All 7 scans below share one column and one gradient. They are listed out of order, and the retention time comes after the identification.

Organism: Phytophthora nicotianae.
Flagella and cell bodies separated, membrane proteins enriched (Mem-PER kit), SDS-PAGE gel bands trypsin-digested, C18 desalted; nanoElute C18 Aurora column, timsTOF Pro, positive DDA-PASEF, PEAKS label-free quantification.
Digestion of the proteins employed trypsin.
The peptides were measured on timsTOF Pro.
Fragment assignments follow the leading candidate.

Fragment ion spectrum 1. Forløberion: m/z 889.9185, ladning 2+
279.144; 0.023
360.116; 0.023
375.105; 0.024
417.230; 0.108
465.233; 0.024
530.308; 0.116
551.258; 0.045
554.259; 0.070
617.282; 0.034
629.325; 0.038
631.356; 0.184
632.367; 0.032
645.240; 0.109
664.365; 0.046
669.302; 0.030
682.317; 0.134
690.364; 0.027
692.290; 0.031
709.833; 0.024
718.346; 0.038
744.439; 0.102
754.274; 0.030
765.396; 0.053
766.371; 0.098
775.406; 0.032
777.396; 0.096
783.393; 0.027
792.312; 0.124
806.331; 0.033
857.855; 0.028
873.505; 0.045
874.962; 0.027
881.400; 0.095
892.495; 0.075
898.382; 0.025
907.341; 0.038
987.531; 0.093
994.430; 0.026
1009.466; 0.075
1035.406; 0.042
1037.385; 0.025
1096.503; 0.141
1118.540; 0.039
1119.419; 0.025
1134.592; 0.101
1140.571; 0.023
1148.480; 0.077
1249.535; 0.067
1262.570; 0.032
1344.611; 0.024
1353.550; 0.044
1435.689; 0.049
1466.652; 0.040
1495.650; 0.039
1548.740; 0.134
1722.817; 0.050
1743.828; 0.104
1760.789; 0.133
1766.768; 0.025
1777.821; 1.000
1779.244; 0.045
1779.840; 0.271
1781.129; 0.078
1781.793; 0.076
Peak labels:
y3	417.230
y4	530.308
y5	631.356
b6	645.240
y12-17^2	709.833
y12^2	718.346
y6	744.439
y13-17^2	766.371
b7	792.312
parent-17^2	881.400
b8	907.341
y8	987.531
b9	1035.406
y9	1134.592
b10	1148.480
b11	1249.535
b12-18	1344.611
y12	1435.689
Possible sequences:
#1 DDIGDEFDQLTLNQR | 99%
tR = 33.9 min

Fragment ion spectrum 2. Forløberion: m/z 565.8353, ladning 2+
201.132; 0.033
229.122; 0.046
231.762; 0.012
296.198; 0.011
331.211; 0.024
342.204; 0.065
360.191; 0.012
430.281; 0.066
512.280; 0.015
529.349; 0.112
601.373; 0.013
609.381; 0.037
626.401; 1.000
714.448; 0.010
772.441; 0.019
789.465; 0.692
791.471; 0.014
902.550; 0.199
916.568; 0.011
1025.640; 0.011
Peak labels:
b2	229.122
internal PVV	296.198
y3	331.211
b3	342.204
internal YPV	360.191
y4	430.281
y5	529.349
y6-17	609.381
y6	626.401
y7-17	772.441
y7	789.465
y8	902.550
Possible sequences:
#1 DLIYPVVVGR | 99%
tR = 32.3 min

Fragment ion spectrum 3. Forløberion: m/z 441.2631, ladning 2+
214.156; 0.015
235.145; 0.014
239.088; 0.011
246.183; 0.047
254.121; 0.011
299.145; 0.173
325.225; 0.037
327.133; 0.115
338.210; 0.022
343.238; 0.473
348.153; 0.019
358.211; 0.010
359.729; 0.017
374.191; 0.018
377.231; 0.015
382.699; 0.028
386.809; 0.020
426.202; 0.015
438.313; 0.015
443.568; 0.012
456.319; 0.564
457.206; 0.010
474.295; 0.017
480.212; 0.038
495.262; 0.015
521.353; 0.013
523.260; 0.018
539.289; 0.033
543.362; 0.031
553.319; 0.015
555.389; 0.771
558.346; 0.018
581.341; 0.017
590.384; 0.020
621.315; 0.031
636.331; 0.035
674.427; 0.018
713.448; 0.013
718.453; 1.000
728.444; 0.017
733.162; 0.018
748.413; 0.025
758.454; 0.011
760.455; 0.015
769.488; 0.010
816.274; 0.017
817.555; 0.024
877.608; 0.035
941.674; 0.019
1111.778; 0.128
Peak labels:
y2	246.183
a2	299.145
y3-18	325.225
b2	327.133
y3	343.238
y6^2	359.729
b3	426.202
y4	456.319
b4	539.289
y5	555.389
b5	636.331
y6	718.453
Possible sequences:
#1 YYVLPVK | 98%
tR = 23.5 min

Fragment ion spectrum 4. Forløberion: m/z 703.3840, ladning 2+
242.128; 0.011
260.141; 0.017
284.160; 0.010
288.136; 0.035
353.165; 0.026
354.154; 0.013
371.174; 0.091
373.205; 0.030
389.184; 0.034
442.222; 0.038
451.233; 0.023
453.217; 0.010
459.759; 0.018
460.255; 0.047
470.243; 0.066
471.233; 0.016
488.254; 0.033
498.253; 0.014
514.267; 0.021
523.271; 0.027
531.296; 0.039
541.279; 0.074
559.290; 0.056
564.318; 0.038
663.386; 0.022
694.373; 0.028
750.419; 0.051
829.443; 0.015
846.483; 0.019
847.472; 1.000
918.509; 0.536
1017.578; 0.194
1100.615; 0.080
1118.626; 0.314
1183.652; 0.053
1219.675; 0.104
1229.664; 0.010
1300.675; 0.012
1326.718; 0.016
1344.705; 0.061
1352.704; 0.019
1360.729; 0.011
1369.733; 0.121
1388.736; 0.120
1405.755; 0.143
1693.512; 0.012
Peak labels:
a2	260.141
internal PSV	284.160
b2	288.136
b3-18	371.174
b3	389.184
y3	451.233
y8^2	459.759
a4	460.255
b4-18	470.243
b4	488.254
a5	531.296
b5-18	541.279
b5	559.290
y4	564.318
y5	663.386
parent-18^2	694.373
y6	750.419
y7	847.472
y8	918.509
y9	1017.578
y10-18	1100.615
y10	1118.626
y11	1219.675
parent	1405.755
Possible sequences:
#1 WTTVAPSVLFQ(deam)R | 98%
tR = 33.9 min

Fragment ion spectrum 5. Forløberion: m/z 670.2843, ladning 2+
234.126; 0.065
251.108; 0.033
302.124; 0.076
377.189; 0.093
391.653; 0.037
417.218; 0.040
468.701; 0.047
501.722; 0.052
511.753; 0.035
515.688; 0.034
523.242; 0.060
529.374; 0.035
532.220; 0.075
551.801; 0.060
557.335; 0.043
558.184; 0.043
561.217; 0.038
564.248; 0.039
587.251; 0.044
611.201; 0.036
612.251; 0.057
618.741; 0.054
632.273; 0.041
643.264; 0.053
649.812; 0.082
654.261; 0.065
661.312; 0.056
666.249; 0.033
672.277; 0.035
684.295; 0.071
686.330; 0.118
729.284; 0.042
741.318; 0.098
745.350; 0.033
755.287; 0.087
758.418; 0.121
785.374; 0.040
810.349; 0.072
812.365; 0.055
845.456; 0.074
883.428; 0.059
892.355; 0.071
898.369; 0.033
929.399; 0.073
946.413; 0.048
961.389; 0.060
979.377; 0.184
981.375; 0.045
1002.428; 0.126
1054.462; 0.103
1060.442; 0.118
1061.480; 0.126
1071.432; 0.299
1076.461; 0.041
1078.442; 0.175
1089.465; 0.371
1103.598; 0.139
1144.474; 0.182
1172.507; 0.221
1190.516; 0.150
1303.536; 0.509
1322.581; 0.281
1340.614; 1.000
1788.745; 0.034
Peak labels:
a2	234.126
y2	251.108
b10^2	501.722
b12-17^2	587.251
b6	686.330
y8	755.287
b8-18	812.365
y9	892.355
y10-18	961.389
y10	979.377
b10	1002.428
y11-18	1060.442
b11-18	1071.432
y11	1078.442
b11	1089.465
b12-18	1172.507
b12	1190.516
Possible sequences:
#1 NFVSHTGSDGSTM | 99%
tR = 12.5 min

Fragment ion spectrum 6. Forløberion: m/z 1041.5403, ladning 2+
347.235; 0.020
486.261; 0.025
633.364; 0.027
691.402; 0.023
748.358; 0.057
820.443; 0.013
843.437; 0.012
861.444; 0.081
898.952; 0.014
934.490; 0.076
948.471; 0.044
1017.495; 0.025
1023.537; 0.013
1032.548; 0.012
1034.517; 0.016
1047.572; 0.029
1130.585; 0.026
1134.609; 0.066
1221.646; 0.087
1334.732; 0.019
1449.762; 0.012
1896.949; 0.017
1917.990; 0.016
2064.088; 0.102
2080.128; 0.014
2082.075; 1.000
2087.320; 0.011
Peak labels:
y3	347.235
b5	486.261
y7	691.402
b7	748.358
y8	820.443
b8-18	843.437
b8	861.444
y17^2	898.952
y9	934.490
b9	948.471
b10-18	1017.495
parent-18^2	1032.548
y10	1047.572
b11-18	1130.585
y11	1134.609
y12	1221.646
y13	1334.732
y14	1449.762
b19-18	1917.990
parent	2082.075
Possible sequences:
#1 LATAEFDLSSINEGSTVTVK | 99%
tR = 32.6 min

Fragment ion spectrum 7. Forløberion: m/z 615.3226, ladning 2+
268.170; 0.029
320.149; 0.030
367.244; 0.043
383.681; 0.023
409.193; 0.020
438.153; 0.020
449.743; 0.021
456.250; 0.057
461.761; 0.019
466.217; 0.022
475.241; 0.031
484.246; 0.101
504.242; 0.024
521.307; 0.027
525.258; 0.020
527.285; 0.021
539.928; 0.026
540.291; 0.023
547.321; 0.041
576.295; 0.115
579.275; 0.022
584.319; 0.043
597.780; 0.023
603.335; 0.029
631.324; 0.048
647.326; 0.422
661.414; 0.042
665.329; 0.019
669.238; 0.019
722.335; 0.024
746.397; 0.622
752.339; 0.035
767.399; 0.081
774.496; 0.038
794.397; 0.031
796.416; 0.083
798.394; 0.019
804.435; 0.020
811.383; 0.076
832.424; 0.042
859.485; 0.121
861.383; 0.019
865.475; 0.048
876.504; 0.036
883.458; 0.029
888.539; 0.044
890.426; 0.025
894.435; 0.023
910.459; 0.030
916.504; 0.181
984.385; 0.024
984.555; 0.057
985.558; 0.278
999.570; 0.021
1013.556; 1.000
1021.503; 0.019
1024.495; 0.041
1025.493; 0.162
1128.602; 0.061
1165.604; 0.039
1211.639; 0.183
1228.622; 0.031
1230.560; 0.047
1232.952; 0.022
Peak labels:
y8-18^2	449.743
a5	456.250
y3	475.241
b5	484.246
y4	576.295
y5	647.326
y6	746.397
y7	859.485
y8	916.504
y9	1013.556
y10	1128.602
Possible sequences:
#1 TDPGIVATWNR | 99%
tR = 24.0 min